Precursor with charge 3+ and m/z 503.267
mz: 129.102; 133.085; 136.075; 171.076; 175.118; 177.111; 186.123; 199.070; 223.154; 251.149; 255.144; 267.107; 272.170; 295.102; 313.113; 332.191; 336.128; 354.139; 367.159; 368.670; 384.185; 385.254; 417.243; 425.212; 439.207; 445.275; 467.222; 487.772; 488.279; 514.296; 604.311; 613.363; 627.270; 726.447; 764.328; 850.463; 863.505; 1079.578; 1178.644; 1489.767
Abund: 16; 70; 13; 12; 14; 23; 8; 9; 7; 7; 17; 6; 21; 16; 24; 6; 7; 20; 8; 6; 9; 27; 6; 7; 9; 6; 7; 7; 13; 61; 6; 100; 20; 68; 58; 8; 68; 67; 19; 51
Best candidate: QSNVSEHLVEIPR
Reliability: very strong, 99%
Chemical formula: C64H106N20O22
Calculated monoisotopic mass: 1506.7791 Da
Explained intensity: 69%
Bonds covered: 9 of 12
Order taken from the database: Q1-N3, S5-E6
Peak labels: 175.118: y1, 272.170: y2, 385.254: y3, 514.296: y4, 613.363: y5, 726.447: y6, 863.505: y7, 1079.578: y9, 1178.644: y10, 255.144: y2-NH3, 487.772: y8-H2O 2+, 199.070: b2-NH3, 313.113: b3-NH3, 627.270: b6-H2O, 764.328: b7-H2O, 439.207: b8-H2O 2+, 223.154: int. HL-CO, 251.149: int. HL, 267.107: int. EH, 336.128: int. SEH-H2O, 354.139: int. SEH, 467.222: int. SEHL

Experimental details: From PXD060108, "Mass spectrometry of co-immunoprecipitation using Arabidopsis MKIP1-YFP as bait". Source organism: Arabidopsis thaliana. Proteins were cut into peptides with trypsin. Instrument: Q Exactive. Multiply charged fragments may be listed at their singly charged m/z, since the data were charge-deconvoluted.